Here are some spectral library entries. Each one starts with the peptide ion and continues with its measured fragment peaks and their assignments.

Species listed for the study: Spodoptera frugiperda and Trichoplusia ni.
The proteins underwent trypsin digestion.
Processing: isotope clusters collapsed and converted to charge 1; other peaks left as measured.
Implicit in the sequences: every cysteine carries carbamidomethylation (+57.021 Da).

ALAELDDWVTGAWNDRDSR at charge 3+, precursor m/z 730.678
110.071 (6);
117.103 (4);
120.081 (44);
129.102 (16);
130.086 (6);
136.076 (100);
143.118 (4);
147.113 (15);
155.081 (3);
157.133 (45) = a2;
158.092 (3) = y1-NH3;
159.091 (10) = immonium W;
169.097 (3);
169.134 (4);
171.113 (4);
173.092 (5);
173.128 (3);
175.119 (18) = y1;
177.102 (57);
183.113 (3);
183.149 (3);
185.128 (34) = b2;
185.164 (5);
186.124 (3);
197.128 (8);
199.180 (3);
201.087 (13);
201.123 (7);
205.097 (17);
207.112 (4);
211.143 (5);
213.159 (4);
215.139 (5);
226.118 (3);
227.175 (4);
228.134 (3);
229.118 (4);
230.113 (5) = internal TGA;
243.134 (3);
244.093 (4);
256.165 (10) = b3;
260.106 (6);
262.151 (54) = y2;
270.180 (8);
272.124 (8);
279.097 (12);
283.144 (7);
286.148 (8);
310.175 (28);
310.212 (5);
314.171 (5) = internal LAE;
329.122 (12);
336.118 (8);
347.100 (6);
377.179 (3) = y3;
383.264 (3);
385.207 (11) = b4;
389.183 (3);
399.224 (3);
407.193 (4);
414.165 (3);
417.141 (3) = internal DDW;
421.208 (8);
428.193 (5);
439.219 (3);
446.171 (4);
478.209 (4);
483.188 (3);
496.240 (36);
498.297 (4) = b5;
533.276 (5) = y4;
586.272 (3);
591.292 (4);
595.310 (28) = b6-H2O;
603.303 (5);
638.806 (4) = y11²⁺;
639.297 (3);
708.392 (21);
821.477 (39);
900.497 (20);
916.394 (3);
920.539 (4);
977.566 (21);
1032.503 (3);
1076.486 (3) = y9;
1092.592 (24);
1160.513 (9) = y10-NH3;
1177.538 (7) = y10;
1201.530 (6);
1255.658 (10);
1316.552 (3);
1431.579 (3);
1462.679 (39) = y12;
1577.709 (22) = y13;
1692.731 (21) = y14;
1744.740 (3);
1805.811 (20) = y15;
1916.841 (4) = y16-H2O;
1934.870 (13) = y16;
2005.898 (27) = y17
Chance of being right: 99%

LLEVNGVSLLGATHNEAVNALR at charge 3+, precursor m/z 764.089
110.072 (26) = immonium H;
120.081 (37);
129.102 (32);
130.086 (6);
136.076 (19);
141.102 (5);
147.113 (13);
155.081 (5);
159.092 (6);
159.113 (4) = internal VS-CO;
169.097 (5) = internal VS-H2O;
169.134 (5);
171.113 (4) = internal LG;
172.072 (10) = internal NG;
173.129 (8) = internal SL-CO;
175.119 (26) = y1;
183.113 (15) = internal SL-H2O;
183.149 (6);
185.165 (6);
186.124 (4) = internal VN-CO;
187.108 (4) = internal VS;
187.144 (5);
197.129 (8);
199.181 (100) = a2;
200.139 (5);
201.124 (27) = internal SL;
204.135 (7);
211.108 (5) = internal EV-H2O;
213.087 (4);
213.160 (4);
214.119 (4) = internal VN;
215.139 (15) = internal LE-CO;
216.098 (7);
217.136 (3);
219.149 (6);
226.119 (10) = internal GVS-H2O;
227.176 (77) = b2;
228.134 (9);
229.117 (10) = internal EV;
231.098 (3);
233.166 (7);
240.134 (4);
242.150 (5) = internal LGA;
243.133 (16) = internal LE;
244.131 (5) = internal GVS;
263.070 (8);
271.141 (21) = internal VNG;
279.073 (5);
283.141 (10);
288.204 (5) = y2;
289.155 (8);
325.151 (6);
325.188 (10);
333.178 (5);
339.203 (8);
340.161 (6);
342.205 (6) = internal LEV;
356.219 (33) = b3;
358.173 (4) = internal NGVS;
366.175 (4);
382.173 (8);
400.183 (4) = internal EVNG;
446.260 (3);
453.236 (8);
473.285 (7) = y4;
533.208 (6);
572.352 (5) = y5;
587.338 (5);
606.306 (6);
618.315 (5) = y12-NH3²⁺;
631.307 (4);
643.391 (14) = y6;
700.421 (5);
719.382 (4);
739.349 (4);
739.908 (6) = y14²⁺;
772.433 (8) = y7;
774.920 (4);
775.413 (4);
865.489 (19);
886.473 (27) = y8;
948.456 (5);
968.527 (4);
994.478 (3);
995.478 (6);
1023.535 (46) = y9;
1093.552 (8);
1124.583 (34) = y10;
1136.549 (4);
1195.606 (8);
1235.632 (6);
1252.640 (99) = y12;
1365.723 (58) = y13;
1367.737 (4);
1478.807 (4) = y14;
1528.725 (8);
1565.839 (57) = y15;
1567.861 (4);
1721.939 (16) = y17;
1835.973 (15) = y18
Chance of being right: 99%

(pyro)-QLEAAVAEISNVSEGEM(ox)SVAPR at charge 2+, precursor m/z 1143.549
110.071 (1);
120.081 (4);
129.102 (3);
136.075 (2);
157.096 (2);
171.113 (2) = internal AV;
175.119 (17) = y1;
197.129 (3) = a2;
197.264 (1);
201.087 (12) = internal EA;
202.085 (2);
225.124 (4) = b2;
242.151 (2) = internal AAV;
255.145 (2) = y2-NH3;
272.171 (37) = y2;
276.170 (2);
300.156 (3) = internal VAE;
326.175 (2) = a3;
343.209 (44) = y3;
354.166 (20) = b3;
371.196 (2);
389.181 (2);
397.207 (2) = a4;
425.203 (73) = b4;
431.212 (2);
468.246 (3) = a5;
479.832 (2);
496.240 (100) = b5;
529.315 (7);
595.308 (49) = b6;
603.748 (2);
666.345 (25) = b7;
676.344 (2) = y6;
795.385 (7) = b8;
796.399 (3);
798.409 (9) = y8-CH4SO;
862.404 (6) = y8;
927.450 (3) = y9-CH4SO;
1014.486 (24) = y10-CH4SO;
1078.484 (20) = y10;
1113.534 (2);
1145.579 (3);
1208.620 (6) = b12;
1227.598 (2) = y12-CH4SO;
1314.625 (28) = y13-CH4SO;
1378.626 (9) = y13;
1410.684 (2);
1427.712 (5) = y14-CH4SO;
1428.738 (3);
1557.771 (3);
1627.792 (15) = y16-CH4SO;
1629.809 (3);
1986.547 (2)
Chance of being right: 99%

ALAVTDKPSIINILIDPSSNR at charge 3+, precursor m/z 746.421
110.071 (1);
120.081 (5);
129.102 (8);
136.076 (4);
143.118 (4) = internal AV-CO;
147.113 (3);
157.134 (16) = a2;
169.097 (1);
171.112 (2) = internal AV;
173.129 (2) = internal VT-CO;
175.119 (10) = y1;
183.055 (2);
183.113 (2) = internal VT-H2O;
183.149 (1);
185.092 (2) = internal PS;
185.128 (20) = b2;
187.144 (11);
199.181 (5) = internal II-CO;
200.139 (5) = internal IN-CO;
201.124 (4) = internal VT;
211.144 (2);
215.139 (12);
226.118 (2);
227.175 (3) = internal II;
228.134 (6) = internal IN;
229.117 (1) = internal ID;
243.133 (3);
244.130 (2) = internal DK;
256.166 (19) = b3;
280.166 (1) = internal PSI-H2O;
294.146 (2);
298.139 (1);
298.177 (1) = internal PSI;
312.156 (3);
327.238 (4) = a4;
330.165 (1);
341.218 (2) = internal IIN;
345.178 (2) = internal TDK;
355.234 (5) = b4;
411.262 (1) = internal PSII;
456.280 (2) = b5;
463.227 (1) = y4;
525.300 (1) = internal PSIIN;
542.268 (2) = y5-H2O;
543.253 (5) = y5-NH3;
555.332 (1) = b11²⁺;
560.279 (100) = y5;
593.296 (2);
642.342 (3);
653.402 (1);
675.305 (12) = y6;
699.401 (1) = b7;
755.432 (1);
768.427 (2);
788.389 (17) = y7;
812.458 (2);
869.474 (9);
883.485 (2) = b9;
901.473 (16) = y8;
925.539 (1);
968.549 (3);
976.469 (6);
977.474 (17);
982.559 (1);
996.573 (10) = b10;
1014.561 (2) = y9;
1039.582 (5);
1048.522 (3);
1109.666 (3) = b11;
1110.645 (1);
1114.563 (2);
1128.599 (4) = y10;
1213.635 (1);
1223.698 (14) = b12;
1248.640 (2);
1336.787 (1) = b13;
1538.865 (3) = y14
Chance of being right: 99%